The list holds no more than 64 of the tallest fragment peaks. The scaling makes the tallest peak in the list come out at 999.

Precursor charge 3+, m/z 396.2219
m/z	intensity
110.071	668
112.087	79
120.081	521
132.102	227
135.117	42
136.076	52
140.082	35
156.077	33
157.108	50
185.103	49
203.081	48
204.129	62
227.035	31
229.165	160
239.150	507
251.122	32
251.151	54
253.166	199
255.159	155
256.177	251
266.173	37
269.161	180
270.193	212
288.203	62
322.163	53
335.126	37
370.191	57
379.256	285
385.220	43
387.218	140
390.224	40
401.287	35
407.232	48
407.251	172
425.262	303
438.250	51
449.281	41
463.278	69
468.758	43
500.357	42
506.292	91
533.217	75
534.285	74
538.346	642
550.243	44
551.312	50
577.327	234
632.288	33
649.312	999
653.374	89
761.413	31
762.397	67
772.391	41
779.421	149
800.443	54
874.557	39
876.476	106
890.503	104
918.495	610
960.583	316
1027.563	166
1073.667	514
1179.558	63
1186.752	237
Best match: VRMFDLRHL
Posterior probability: 99%
Calculated mass: 1185.6441 Da | Mass error: -0.2 ppm | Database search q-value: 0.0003 | Neutral mass: 1185.644 Da | Order not fixed by the main ion series: V1-R2
Ion assignments:
mz,ion
132.102,y1
269.161,y2
425.262,y3
538.346,y4
653.374,y5
800.443,y6
256.177,b2
387.218,b3
534.285,b4
649.312,b5
762.397,b6
918.495,b7
251.151,y2-H2O
407.251,y3-H2O
239.150,b2-NH3
120.081,b2-NH3 2+
370.191,b3-NH3
632.288,b5-NH3
506.292,a4
890.503,a7
270.193,int(LR)
385.220,int(DLR)
550.243,int(RMFD)
110.071,Imm-H
112.087,Imm-R-NH3

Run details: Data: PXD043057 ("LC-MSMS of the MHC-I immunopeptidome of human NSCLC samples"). The sample material stems from Homo sapiens. Recorded for this sample: material: lung tumor tissue; clinical group: non-small cell lung carcinoma; extract: MHC class I immunoprecipitation (W6/32), eluted peptides. No protease digestion was performed before the peptides were measured. The experiment used orbitrap as its mass spectrometer.